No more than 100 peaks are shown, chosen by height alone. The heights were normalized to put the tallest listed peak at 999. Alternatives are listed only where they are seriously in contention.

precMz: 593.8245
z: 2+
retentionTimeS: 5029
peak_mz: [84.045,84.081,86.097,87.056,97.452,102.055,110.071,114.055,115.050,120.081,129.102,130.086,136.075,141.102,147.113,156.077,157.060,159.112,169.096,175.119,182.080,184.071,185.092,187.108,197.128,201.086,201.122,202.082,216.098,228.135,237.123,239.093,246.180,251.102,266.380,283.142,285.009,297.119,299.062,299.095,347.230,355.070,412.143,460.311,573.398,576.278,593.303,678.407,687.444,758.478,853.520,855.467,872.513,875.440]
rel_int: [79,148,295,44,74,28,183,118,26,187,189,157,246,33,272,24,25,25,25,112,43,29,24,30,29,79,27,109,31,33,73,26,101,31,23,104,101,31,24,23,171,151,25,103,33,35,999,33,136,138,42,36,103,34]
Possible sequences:
  (ac)-ASNNANLLTVK | 0.99
Formula: C50H87N15O18; Precursor error: -0.8 ppm; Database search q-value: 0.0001; Source protein: Elongation factor 1-beta, putative (PBANKA_0814200, A0A509AKU6); Location: 2-12; Measured neutral mass: 1185.634 Da
Peaks accounted for:
147.113  y(1)
246.180  y(2)
347.230  y(3)
460.311  y(4)
573.398  y(5)
687.444  y(6)
758.478  y(7)
872.513  y(8)
114.055  b(1)
201.086  b(2)
129.102  y(1)-H2O
130.086  y(1)-NH3
297.119  b(3)-H2O
412.143  b(4)-NH3
184.071  SN-H2O internal
201.122  TV internal
202.082  SN internal
228.135  NL internal
84.081  immonium K-NH3
86.097  immonium L/I
87.056  immonium N

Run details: Protease: trypsin. Spectrometer: Q Exactive Plus.